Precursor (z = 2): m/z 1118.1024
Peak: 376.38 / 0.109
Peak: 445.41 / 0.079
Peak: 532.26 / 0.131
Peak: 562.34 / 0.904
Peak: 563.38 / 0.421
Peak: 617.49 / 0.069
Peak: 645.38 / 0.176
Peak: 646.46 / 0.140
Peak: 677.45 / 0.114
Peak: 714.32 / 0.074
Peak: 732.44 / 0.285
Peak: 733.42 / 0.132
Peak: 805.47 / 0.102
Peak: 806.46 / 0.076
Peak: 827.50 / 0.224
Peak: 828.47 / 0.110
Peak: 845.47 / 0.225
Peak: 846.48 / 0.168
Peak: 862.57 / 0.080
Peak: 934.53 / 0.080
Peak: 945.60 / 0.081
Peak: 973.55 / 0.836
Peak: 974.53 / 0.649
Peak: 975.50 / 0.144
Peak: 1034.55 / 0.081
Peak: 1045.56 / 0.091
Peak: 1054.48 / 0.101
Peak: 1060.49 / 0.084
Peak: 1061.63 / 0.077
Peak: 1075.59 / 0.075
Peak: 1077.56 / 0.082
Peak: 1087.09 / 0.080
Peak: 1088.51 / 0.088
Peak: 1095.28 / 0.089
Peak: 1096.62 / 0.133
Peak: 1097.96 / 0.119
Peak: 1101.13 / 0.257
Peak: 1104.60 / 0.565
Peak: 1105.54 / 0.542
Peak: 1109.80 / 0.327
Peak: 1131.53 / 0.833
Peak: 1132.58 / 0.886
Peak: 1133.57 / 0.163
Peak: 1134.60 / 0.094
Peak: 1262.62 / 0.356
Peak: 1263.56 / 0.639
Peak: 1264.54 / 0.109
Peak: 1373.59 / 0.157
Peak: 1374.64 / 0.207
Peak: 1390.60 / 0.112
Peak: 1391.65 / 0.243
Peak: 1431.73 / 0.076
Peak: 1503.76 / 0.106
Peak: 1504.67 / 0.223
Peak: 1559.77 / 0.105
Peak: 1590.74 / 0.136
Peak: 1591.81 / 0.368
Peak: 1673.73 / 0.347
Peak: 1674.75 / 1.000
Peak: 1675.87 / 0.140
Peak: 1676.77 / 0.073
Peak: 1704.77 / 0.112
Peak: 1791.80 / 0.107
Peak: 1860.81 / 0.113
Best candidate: [TMT6plex]-SQSLSLQMPTQQDWK[TMT6plex]
P(correct): 99%
Modified residues: a TMT 6/10/11-plex tag on the N-terminus and a TMT 6/10/11-plex tag on K15; Molecular formula: C92[13C]8H161N23[15N]2O30S; Monoisotopic mass: 2234.1771 Da; Error: +5.9 ppm; Share of listed intensity explained: 48%; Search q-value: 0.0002; Protein's organism: Mus musculus; Observed mass: 2234.190 Da
Ions assigned: {"y1": 376.38, "b2": 445.41, "b3": 532.26, "y2": 562.34, "y2 13C": 563.38, "a4": 617.49, "b4": 645.38, "y3": 677.45, "b5-H2O": 714.32, "b5": 732.44, "b5 13C": 733.42, "y4": 805.47, "b6-H2O": 827.50, "b6": 845.47, "b7": 973.55, "b7 13C": 974.53, "y6": 1034.55, "b8": 1104.60, "y7": 1131.53, "y8": 1262.62, "y9-NH3": 1373.59, "y9": 1390.60, "y10": 1503.76, "y11": 1590.74, "b13": 1673.73}

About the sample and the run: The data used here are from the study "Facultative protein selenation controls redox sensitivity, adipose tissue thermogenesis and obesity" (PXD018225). The sample was prepared from Mus musculus. Protein cleavage by trypsin. Run on LTQ Orbitrap Velos, fragmented with CID. Low-resolution MS/MS; allow 0.5 m/z on fragment masses.